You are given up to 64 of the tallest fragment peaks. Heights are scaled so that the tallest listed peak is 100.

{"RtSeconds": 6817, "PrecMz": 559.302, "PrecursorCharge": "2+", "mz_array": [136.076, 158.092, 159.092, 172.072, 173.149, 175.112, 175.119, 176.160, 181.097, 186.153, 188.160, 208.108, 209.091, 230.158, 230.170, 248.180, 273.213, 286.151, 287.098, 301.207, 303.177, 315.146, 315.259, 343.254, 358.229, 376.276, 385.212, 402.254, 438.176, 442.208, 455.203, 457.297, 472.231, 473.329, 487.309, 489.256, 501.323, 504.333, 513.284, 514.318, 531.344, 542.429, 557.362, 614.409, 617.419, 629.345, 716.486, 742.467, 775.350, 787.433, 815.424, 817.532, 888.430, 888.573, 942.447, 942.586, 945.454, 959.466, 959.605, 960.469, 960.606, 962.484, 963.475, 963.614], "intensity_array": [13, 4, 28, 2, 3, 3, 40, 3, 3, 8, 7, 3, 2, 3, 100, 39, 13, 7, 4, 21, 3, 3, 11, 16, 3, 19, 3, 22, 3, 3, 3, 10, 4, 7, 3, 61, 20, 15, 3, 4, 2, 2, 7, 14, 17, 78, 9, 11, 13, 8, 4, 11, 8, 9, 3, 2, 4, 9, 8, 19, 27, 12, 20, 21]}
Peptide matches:
1. (+229.16)-INGDWQR, probability 99%
Modified residues: a TMT 6/10/11-plex tag on the N-terminus | Formula: C46[13C]4H77N14[15N]O14 | Monoisotopic mass: 1116.5879 Da | Intensity explained: 47% | Bonds covered: 6 of 6 | From protein: Leucine-rich PPR motif-containing protein, mitochondrial (LRPPRC, P42704) | Species: Homo sapiens | Stretches of unproven order: none
Interpreted peaks: 158.092 is y1-NH3, 159.092 is imm. W, 175.119 is y1, 230.170 is whole tag, 286.151 is y2-NH3, 287.098 is internal NGD, 303.177 is y2, 315.259 is a1, 343.254 is b1, 457.297 is b2, 472.231 is y3-NH3, 489.256 is y3, 514.318 is b3, 629.345 is b4, 775.350 is y6, 787.433 is a5, 815.424 is b5

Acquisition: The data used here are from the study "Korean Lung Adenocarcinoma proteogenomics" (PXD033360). The sample comes from Homo sapiens. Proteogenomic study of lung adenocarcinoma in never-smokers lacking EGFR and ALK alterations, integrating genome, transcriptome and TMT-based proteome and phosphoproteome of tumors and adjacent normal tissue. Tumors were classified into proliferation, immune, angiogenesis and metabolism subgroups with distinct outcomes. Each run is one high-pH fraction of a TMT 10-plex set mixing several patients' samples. Experimental condition: material: lung tissue; clinical group: never-smoker lung adenocarcinoma without EGFR or ALK alteration; extract: tryptic peptides, high-pH reversed-phase fraction, global proteome; fraction: 18. Protein cleavage by trypsin. Fragmentation by HCD; spectra measured on Q Exactive.